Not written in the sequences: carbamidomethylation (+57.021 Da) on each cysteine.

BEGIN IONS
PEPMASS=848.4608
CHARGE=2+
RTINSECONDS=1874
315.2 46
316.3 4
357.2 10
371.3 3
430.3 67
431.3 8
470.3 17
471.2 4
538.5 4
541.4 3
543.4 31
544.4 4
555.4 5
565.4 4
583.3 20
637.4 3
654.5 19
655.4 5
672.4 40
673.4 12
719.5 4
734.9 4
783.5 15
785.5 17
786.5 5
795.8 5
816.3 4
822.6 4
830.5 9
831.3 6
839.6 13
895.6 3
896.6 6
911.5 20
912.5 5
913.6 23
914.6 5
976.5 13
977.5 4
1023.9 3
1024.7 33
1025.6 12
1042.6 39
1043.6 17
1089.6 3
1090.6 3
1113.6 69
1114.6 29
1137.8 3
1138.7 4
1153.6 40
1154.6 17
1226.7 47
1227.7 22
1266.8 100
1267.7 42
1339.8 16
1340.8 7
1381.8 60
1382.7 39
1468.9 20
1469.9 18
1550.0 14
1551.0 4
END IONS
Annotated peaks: 315.2 is y3+ +PAK; 430.3 is y4+ +D; 543.4 is y5+ +L; 672.4 is y6+ +E; 785.5 is y7+ +L; 913.6 is y8+ +Q; 1042.6 is y9+ +E; 1113.6 is y10+ +A; 1226.7 is y11+ +I; 1339.8 is y12+ +I; 1468.9 is y13+ +E; 734.9 is y13++; 357.2 is b3+ +VQE; 470.3 is b4+ +I; 583.3 is b5+ +I; 654.5 is b6+ +A; 783.5 is b7+ +E; 911.5 is b8+ +Q; 1024.7 is b9+ +L; 1153.6 is b10+ +E; 1266.8 is b11+ +L; 1381.8 is b12+ +D; 1550.0 is b14+ +PA; 895.6 is y8-H2O+; 896.6 is y8-NH3+; 565.4 is b5-H2O+; 637.4 is b6-NH3+; 555.4 is a5+; 839.6 is precursor-H2O++; 431.3 is y4+ 13C; 471.2 is b4+ 13C; 544.4 is y5+ 13C; 673.4 is y6+ 13C; 786.5 is y7+ 13C; 912.5 is b8+ 13C; 914.6 is y8+ 13C; 1043.6 is y9+ 13C; 1114.6 is y10+ 13C; 1154.6 is b10+ 13C; 1227.7 is y11+ 13C; 1267.7 is b11+ 13C; 1340.8 is y12+ 13C; 1382.7 is b12+ 13C; 1469.9 is y13+ 13C; 1551.0 is b14+ 13C
Best hit: VQEIIAEQLELDPAK
Chance of being right: 99%
Modifications: none | Molecular formula: C75H126N18O26 | Monoisotopic mass: 1694.9091 Da | Explained intensity: 91% | Protein: Acyl carrier protein (acpP, A0AAC9QW15)

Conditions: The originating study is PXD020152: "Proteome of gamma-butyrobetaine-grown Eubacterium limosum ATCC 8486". The analysed material came from Eubacterium limosum. Sample conditions: strain: ATCC 8486; genome: CP019962.1; material: cells; treatment: gamma-butyrobetaine as growth substrate; dose: 50 mM; medium: defined anaerobic low salt medium. Proteolysis was carried out with trypsin. The spectra were recorded on Orbitrap Fusion. Fragment m/z values are accurate only to about 0.5.